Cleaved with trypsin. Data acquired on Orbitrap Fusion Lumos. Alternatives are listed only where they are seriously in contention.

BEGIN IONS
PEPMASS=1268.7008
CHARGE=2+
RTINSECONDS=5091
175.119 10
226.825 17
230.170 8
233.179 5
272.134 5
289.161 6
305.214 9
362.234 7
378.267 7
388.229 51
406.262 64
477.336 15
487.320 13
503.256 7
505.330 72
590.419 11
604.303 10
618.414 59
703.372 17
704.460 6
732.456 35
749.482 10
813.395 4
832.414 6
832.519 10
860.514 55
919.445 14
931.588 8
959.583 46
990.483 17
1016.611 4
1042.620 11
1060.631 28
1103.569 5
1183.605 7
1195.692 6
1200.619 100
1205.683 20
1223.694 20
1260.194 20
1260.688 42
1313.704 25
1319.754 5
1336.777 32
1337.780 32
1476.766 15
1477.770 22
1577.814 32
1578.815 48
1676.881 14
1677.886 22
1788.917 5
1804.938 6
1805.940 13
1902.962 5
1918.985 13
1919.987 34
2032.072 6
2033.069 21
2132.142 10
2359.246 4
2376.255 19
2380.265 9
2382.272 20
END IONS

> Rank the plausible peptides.
[TMTpro]-TVINQVTYLPIASEVTDVNR
P(correct): 99%
Also possible: none close

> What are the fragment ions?
- 175.119: y1
- 289.161: y2
- 388.229: y3
- 503.256: y4
- 604.303: y5
- 703.372: y6
- 832.414: y7
- 919.445: y8
- 990.483: y9
- 1103.569: y10
- 1200.619: y11
- 1313.704: y12
- 1476.766: y13
- 1577.814: y14
- 1676.881: y15
- 1804.938: y16
- 1918.985: y17
- 2032.072: y18
- 406.262: b1
- 505.330: b2
- 618.414: b3
- 732.456: b4
- 860.514: b5
- 959.583: b6
- 1060.631: b7
- 1223.694: b8
- 1336.777: b9
- 272.134: y2-NH3
- 487.320: b2-H2O
- 1042.620: b7-H2O
- 1205.683: b8-H2O
- 1319.754: b9-NH3
- 2132.142: b17-NH3
- 378.267: a1
- 477.336: a2
- 590.419: a3
- 704.460: a4
- 832.519: a5
- 931.588: a6
- 1195.692: a8
- 1260.194: prec-NH3++
- 305.214: whole tag
- 1260.688: prec-NH3++ iso1
- 1337.780: b9 iso1
- 1477.770: y13 iso1
- 1578.815: y14 iso1
- 1677.886: y15 iso1

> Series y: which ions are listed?
y1, y2, y3, y4, y5, y6, y7, y8, y9, y10, y11, y12, y13, y14, y15, y16, y17 and y18.